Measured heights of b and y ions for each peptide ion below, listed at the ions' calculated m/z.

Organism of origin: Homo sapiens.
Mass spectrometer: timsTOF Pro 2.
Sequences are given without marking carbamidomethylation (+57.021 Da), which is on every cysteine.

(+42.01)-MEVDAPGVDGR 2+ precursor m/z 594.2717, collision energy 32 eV
<peaks>
MZ: 303.101; RelativeIntensity: 711; label: b2
MZ: 402.169; RelativeIntensity: 672; label: b3
MZ: 503.257; RelativeIntensity: 530; label: y5
MZ: 517.196; RelativeIntensity: 456; label: b4
MZ: 588.233; RelativeIntensity: 469; label: b5
MZ: 600.310; RelativeIntensity: 956; label: y6
MZ: 671.347; RelativeIntensity: 693; label: y7
MZ: 786.374; RelativeIntensity: 999; label: y8
MZ: 885.442; RelativeIntensity: 633; label: y9
MZ: 1014.485; RelativeIntensity: 237; label: y10
</peaks>

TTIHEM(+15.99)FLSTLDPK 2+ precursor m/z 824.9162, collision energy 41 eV
<peaks>
MZ: 244.166; RelativeIntensity: 519; label: y2
MZ: 453.246; RelativeIntensity: 666; label: b4
MZ: 472.277; RelativeIntensity: 471; label: y4
MZ: 573.324; RelativeIntensity: 195; label: y5
MZ: 582.288; RelativeIntensity: 590; label: b5
MZ: 660.356; RelativeIntensity: 999; label: y6
MZ: 773.440; RelativeIntensity: 419; label: y7
MZ: 876.392; RelativeIntensity: 514; label: b7
MZ: 920.509; RelativeIntensity: 328; label: y8
MZ: 989.476; RelativeIntensity: 661; label: b8
MZ: 1076.508; RelativeIntensity: 209; label: b9
MZ: 1177.556; RelativeIntensity: 228; label: b10
MZ: 1196.587; RelativeIntensity: 328; label: y10
MZ: 1290.640; RelativeIntensity: 500; label: b11
MZ: 1405.667; RelativeIntensity: 595; label: b12
</peaks>

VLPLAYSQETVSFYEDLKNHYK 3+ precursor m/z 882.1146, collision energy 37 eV
<peaks>
MZ: 310.213; RelativeIntensity: 500; label: b3
MZ: 423.297; RelativeIntensity: 578; label: b4
MZ: 494.334; RelativeIntensity: 403; label: b5
MZ: 657.397; RelativeIntensity: 427; label: b6
MZ: 744.429; RelativeIntensity: 849; label: b7
MZ: 802.457; RelativeIntensity: 662; label: y6
MZ: 886.928; RelativeIntensity: 391; label: y14++
MZ: 950.957; RelativeIntensity: 867; label: y15++
MZ: 994.473; RelativeIntensity: 752; label: y16++
MZ: 1076.005; RelativeIntensity: 999; label: y17++
MZ: 1111.524; RelativeIntensity: 746; label: y18++
MZ: 1168.066; RelativeIntensity: 800; label: y19++
MZ: 1168.084; RelativeIntensity: 650; label: b20++
MZ: 1216.592; RelativeIntensity: 620; label: y20++
MZ: 1443.690; RelativeIntensity: 331; label: y11
</peaks>

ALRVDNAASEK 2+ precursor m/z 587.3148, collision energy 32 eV
<peaks>
MZ: 363.187; RelativeIntensity: 931; label: y3
MZ: 505.262; RelativeIntensity: 458; label: y5
MZ: 555.325; RelativeIntensity: 999; label: b5
MZ: 619.305; RelativeIntensity: 969; label: y6
MZ: 669.368; RelativeIntensity: 631; label: b6
MZ: 734.332; RelativeIntensity: 743; label: y7
MZ: 740.405; RelativeIntensity: 526; label: b7
MZ: 811.442; RelativeIntensity: 796; label: b8
MZ: 898.474; RelativeIntensity: 759; label: b9
MZ: 1027.517; RelativeIntensity: 661; label: b10
</peaks>

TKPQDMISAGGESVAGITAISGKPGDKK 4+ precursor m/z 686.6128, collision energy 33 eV
<peaks>
MZ: 275.208; RelativeIntensity: 378; label: y2
MZ: 351.168; RelativeIntensity: 513; label: b6++
MZ: 407.710; RelativeIntensity: 543; label: b7++
MZ: 447.256; RelativeIntensity: 246; label: y4
MZ: 486.745; RelativeIntensity: 642; label: b9++
MZ: 515.255; RelativeIntensity: 396; label: b10++
MZ: 543.766; RelativeIntensity: 501; label: b11++
MZ: 544.309; RelativeIntensity: 309; label: y5
MZ: 551.317; RelativeIntensity: 489; label: y11++
MZ: 570.288; RelativeIntensity: 267; label: b5
MZ: 607.859; RelativeIntensity: 552; label: y12++
MZ: 608.287; RelativeIntensity: 348; label: b12++
MZ: 636.370; RelativeIntensity: 660; label: y13++
MZ: 651.803; RelativeIntensity: 114; label: b13++
MZ: 671.888; RelativeIntensity: 999; label: y14++
MZ: 672.404; RelativeIntensity: 330; label: y6
MZ: 701.329; RelativeIntensity: 474; label: b6
MZ: 701.338; RelativeIntensity: 210; label: b14++
MZ: 721.422; RelativeIntensity: 774; label: y15++
MZ: 729.425; RelativeIntensity: 258; label: y7
MZ: 736.856; RelativeIntensity: 426; label: b15++
MZ: 764.938; RelativeIntensity: 981; label: y16++
MZ: 765.367; RelativeIntensity: 321; label: b16++
MZ: 814.413; RelativeIntensity: 273; label: b7
MZ: 816.457; RelativeIntensity: 309; label: y8
MZ: 821.909; RelativeIntensity: 447; label: b17++
MZ: 829.460; RelativeIntensity: 414; label: y17++
MZ: 857.970; RelativeIntensity: 396; label: y18++
MZ: 886.481; RelativeIntensity: 447; label: y19++
MZ: 901.445; RelativeIntensity: 300; label: b8
MZ: 907.951; RelativeIntensity: 189; label: b19++
MZ: 922.000; RelativeIntensity: 480; label: y20++
MZ: 929.541; RelativeIntensity: 324; label: y9
MZ: 965.516; RelativeIntensity: 348; label: y21++
MZ: 972.482; RelativeIntensity: 240; label: b9
MZ: 1000.579; RelativeIntensity: 207; label: y10
MZ: 1029.503; RelativeIntensity: 117; label: b10
MZ: 1086.525; RelativeIntensity: 381; label: b11
MZ: 1101.626; RelativeIntensity: 219; label: y11
MZ: 1209.121; RelativeIntensity: 264; label: y25++
MZ: 1214.710; RelativeIntensity: 372; label: y12
MZ: 1215.567; RelativeIntensity: 225; label: b12
MZ: 1271.732; RelativeIntensity: 267; label: y13
MZ: 1302.599; RelativeIntensity: 216; label: b13
MZ: 1342.769; RelativeIntensity: 210; label: y14
MZ: 1528.869; RelativeIntensity: 273; label: y16
</peaks>

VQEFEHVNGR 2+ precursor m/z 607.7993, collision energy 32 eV
<peaks>
MZ: 232.140; RelativeIntensity: 649; label: y2
MZ: 346.183; RelativeIntensity: 560; label: y3
MZ: 445.252; RelativeIntensity: 654; label: y4
MZ: 504.245; RelativeIntensity: 121; label: b4
MZ: 582.311; RelativeIntensity: 224; label: y5
MZ: 711.353; RelativeIntensity: 887; label: y6
MZ: 770.347; RelativeIntensity: 999; label: b6
MZ: 858.422; RelativeIntensity: 331; label: y7
MZ: 987.464; RelativeIntensity: 299; label: y8
</peaks>

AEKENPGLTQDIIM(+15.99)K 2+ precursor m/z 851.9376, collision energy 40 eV
<peaks>
MZ: 458.225; RelativeIntensity: 661; label: b4
MZ: 572.267; RelativeIntensity: 897; label: b5
MZ: 635.343; RelativeIntensity: 448; label: y5
MZ: 669.320; RelativeIntensity: 897; label: b6
MZ: 839.426; RelativeIntensity: 952; label: b8
MZ: 864.450; RelativeIntensity: 999; label: y7
MZ: 1131.608; RelativeIntensity: 519; label: y10
MZ: 1183.559; RelativeIntensity: 488; label: b11
MZ: 1296.643; RelativeIntensity: 87; label: b12
MZ: 1409.727; RelativeIntensity: 700; label: b13
</peaks>

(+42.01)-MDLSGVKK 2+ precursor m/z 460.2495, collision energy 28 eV
<peaks>
MZ: 289.085; RelativeIntensity: 390; label: b2
MZ: 402.169; RelativeIntensity: 235; label: b3
MZ: 431.298; RelativeIntensity: 625; label: y4
MZ: 489.201; RelativeIntensity: 520; label: b4
MZ: 518.330; RelativeIntensity: 520; label: y5
MZ: 631.414; RelativeIntensity: 690; label: y6
MZ: 746.441; RelativeIntensity: 999; label: y7
MZ: 773.386; RelativeIntensity: 495; label: b7
</peaks>

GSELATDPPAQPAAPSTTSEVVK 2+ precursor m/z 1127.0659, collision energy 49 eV
<peaks>
MZ: 947.504; RelativeIntensity: 992; label: y9
MZ: 1067.500; RelativeIntensity: 448; label: b11
MZ: 1186.631; RelativeIntensity: 999; label: y12
MZ: 1314.690; RelativeIntensity: 529; label: y13
MZ: 1579.833; RelativeIntensity: 294; label: y16
</peaks>

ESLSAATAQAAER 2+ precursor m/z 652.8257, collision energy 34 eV
<peaks>
MZ: 417.198; RelativeIntensity: 476; label: b4
MZ: 574.294; RelativeIntensity: 329; label: y5
MZ: 645.331; RelativeIntensity: 511; label: y6
MZ: 746.379; RelativeIntensity: 987; label: y7
MZ: 817.416; RelativeIntensity: 999; label: y8
MZ: 888.453; RelativeIntensity: 482; label: y9
MZ: 975.485; RelativeIntensity: 405; label: y10
MZ: 1088.569; RelativeIntensity: 781; label: y11
</peaks>

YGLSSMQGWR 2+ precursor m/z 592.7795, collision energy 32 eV
<peaks>
MZ: 334.176; RelativeIntensity: 906; label: b3
MZ: 361.198; RelativeIntensity: 628; label: y2
MZ: 418.220; RelativeIntensity: 605; label: y3
MZ: 421.208; RelativeIntensity: 367; label: b4
MZ: 546.278; RelativeIntensity: 433; label: y4
MZ: 677.319; RelativeIntensity: 583; label: y5
MZ: 764.351; RelativeIntensity: 508; label: y6
MZ: 767.339; RelativeIntensity: 774; label: b7
MZ: 851.383; RelativeIntensity: 999; label: y7
MZ: 964.467; RelativeIntensity: 676; label: y8
MZ: 1021.488; RelativeIntensity: 385; label: y9
</peaks>

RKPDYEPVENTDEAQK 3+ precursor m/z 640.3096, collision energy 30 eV
<peaks>
MZ: 475.251; RelativeIntensity: 999; label: y4
MZ: 590.278; RelativeIntensity: 550; label: y5
MZ: 691.326; RelativeIntensity: 530; label: y6
MZ: 789.389; RelativeIntensity: 718; label: b6
MZ: 805.369; RelativeIntensity: 677; label: y7
MZ: 886.442; RelativeIntensity: 670; label: b7
</peaks>

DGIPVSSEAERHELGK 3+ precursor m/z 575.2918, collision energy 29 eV
<peaks>
MZ: 286.140; RelativeIntensity: 395; label: b3
MZ: 317.218; RelativeIntensity: 498; label: y3
MZ: 534.775; RelativeIntensity: 504; label: y9++
MZ: 578.291; RelativeIntensity: 465; label: y10++
MZ: 621.807; RelativeIntensity: 999; label: y11++
MZ: 656.325; RelativeIntensity: 492; label: b7
MZ: 671.341; RelativeIntensity: 355; label: y12++
MZ: 719.868; RelativeIntensity: 826; label: y13++
MZ: 1155.575; RelativeIntensity: 197; label: y10
MZ: 1341.676; RelativeIntensity: 377; label: y12
</peaks>

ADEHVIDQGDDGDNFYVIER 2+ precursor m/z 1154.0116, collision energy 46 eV
<peaks>
MZ: 665.325; RelativeIntensity: 757; label: b6
MZ: 780.352; RelativeIntensity: 999; label: b7
MZ: 908.411; RelativeIntensity: 476; label: b8
MZ: 1112.537; RelativeIntensity: 476; label: y9
MZ: 1195.486; RelativeIntensity: 484; label: b11
</peaks>